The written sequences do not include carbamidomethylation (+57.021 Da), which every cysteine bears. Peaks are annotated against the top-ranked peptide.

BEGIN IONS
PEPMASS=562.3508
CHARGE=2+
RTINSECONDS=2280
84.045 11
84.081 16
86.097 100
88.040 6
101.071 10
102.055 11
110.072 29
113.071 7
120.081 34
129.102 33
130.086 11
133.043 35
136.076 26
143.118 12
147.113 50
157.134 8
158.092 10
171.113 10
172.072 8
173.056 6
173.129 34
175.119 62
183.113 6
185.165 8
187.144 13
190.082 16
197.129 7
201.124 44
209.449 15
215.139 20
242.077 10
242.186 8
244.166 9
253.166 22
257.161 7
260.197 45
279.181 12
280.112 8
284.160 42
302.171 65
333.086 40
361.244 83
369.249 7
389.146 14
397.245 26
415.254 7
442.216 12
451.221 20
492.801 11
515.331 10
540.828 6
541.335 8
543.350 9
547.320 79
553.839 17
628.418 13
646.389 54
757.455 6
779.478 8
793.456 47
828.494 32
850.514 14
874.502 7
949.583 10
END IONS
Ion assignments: 175.119 (y1+ +R); 779.478 (b7+); 850.514 (b8+ +A); 949.583 (b9+ +V); 158.092 (y1-NH3+); 257.161 (y2-NH3+); 215.139 (a2+); 553.839 (parent-NH3++); 84.045 (Imm-E-H2O); 86.097 (Imm-L/I); 102.055 (Imm-E)
Suggested sequence: LEARVLPAVR
Estimated confidence: 80%
Close rivals: IEARVLPAVR, probability 10%
Probably co-isolated: DGCFVGTLTR [z=2] - 173.056 (b2+); 333.086 (b3+); 547.320 (y5+); 646.389 (y6+); 793.456 (y7+)

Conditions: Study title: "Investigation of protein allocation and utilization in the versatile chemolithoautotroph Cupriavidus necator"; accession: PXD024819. Sampled organism(s): Cupriavidus necator H16. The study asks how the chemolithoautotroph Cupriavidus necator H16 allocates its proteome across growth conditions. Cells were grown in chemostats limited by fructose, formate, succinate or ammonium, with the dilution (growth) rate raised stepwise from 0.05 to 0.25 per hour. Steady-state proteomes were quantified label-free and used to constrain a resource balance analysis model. Sample conditions: strain: H16 (DSM 428); genome: GCA_000009285.2; material: whole cells; setting: chemostat steady state; medium: minimal medium, ammonium limitation (fructose carbon source); dilution rate: 0.20 per hour. The sample was digested using trypsin. The instrument was Q Exactive HF, and the fragmentation method was HCD.